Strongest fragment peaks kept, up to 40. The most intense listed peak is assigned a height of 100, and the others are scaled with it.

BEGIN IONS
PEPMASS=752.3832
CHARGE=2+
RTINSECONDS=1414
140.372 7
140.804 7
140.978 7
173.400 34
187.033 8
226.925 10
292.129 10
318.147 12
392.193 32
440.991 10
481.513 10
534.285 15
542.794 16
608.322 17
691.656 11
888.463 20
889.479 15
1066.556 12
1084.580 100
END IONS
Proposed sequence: GYAGAPVGSPIYHSK (uncertain)
Peak labels: 292.129 = b3+ | 534.285 = y10-NH3++ | 542.794 = y10++ | 888.463 = y8+ | 1066.556 = y10-H2O+ | 1084.580 = y10+

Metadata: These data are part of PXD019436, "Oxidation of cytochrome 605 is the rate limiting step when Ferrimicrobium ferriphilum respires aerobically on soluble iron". The material is from Ferrimicrobium acidiphilum DSM 19497. The sample: run type: fraction series; strain: DSM 19497; material: cells; fraction: basic reverse phase fraction 08. Peptides were produced with trypsin as the protease. MS instrument: Orbitrap Fusion | fragmentation: HCD.